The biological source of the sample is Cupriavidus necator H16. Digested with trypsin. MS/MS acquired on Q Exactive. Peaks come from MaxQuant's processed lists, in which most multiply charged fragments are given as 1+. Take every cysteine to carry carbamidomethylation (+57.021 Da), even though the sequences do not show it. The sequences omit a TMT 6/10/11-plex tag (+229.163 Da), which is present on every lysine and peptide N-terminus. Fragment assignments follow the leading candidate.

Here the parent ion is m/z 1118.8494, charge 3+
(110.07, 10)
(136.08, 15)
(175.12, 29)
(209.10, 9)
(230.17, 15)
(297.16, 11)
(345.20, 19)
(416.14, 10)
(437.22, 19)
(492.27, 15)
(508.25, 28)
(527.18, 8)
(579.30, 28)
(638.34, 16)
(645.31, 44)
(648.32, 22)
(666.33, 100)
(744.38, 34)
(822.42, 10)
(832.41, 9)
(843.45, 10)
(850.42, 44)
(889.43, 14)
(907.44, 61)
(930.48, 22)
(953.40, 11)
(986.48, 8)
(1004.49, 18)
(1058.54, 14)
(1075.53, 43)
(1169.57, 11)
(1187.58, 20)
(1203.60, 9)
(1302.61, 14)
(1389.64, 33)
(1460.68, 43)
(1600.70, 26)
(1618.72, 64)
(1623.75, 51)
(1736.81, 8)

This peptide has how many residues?
29 residues.

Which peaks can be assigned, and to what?
175.12 (y(1) +R), 437.22 (y(3) +FD), 508.25 (y(4) +A), 645.31 (y(5) +H), 744.38 (y(6) +V), 843.45 (y(7) +V), 930.48 (y(8) +S), 1058.54 (y(9) +Q), 1187.58 (y(10) +E), 1302.61 (y(11) +D), 1389.64 (y(12) +S), 1460.68 (y(13) +A), 1623.75 (y(14) +Y), 345.20 (b(1) +D), 492.27 (b(2) +F), 579.30 (b(3) +S), 666.33 (b(4) +S), 850.42 (b(6) +PS), 907.44 (b(7) +G), 1004.49 (b(8) +P), 1075.53 (b(9) +A), 1203.60 (b(10) +Q), 1618.72 (b(14)), 1169.57 (y(10)-H2O), 648.32 (b(4)-H2O), 832.41 (b(6)-H2O), 889.43 (b(7)-H2O), 986.48 (b(8)-H2O), 1600.70 (b(14)-H2O), 638.34 (a(4)), 822.42 (a(6)), 209.10 (int HA), 297.16 (int PAQ), 416.14 (int DDNA), 110.07 (immonium H), 136.08 (immonium Y), 230.17 (tag ion)

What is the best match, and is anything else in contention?
DFSSPSGPAQDDNAIYASDEQSVVHAFDR
Conf.: 99%
Not ruled out: none

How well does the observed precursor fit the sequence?
The theoretical value, m/z 1118.8498, yields a relative error of -0.4 ppm.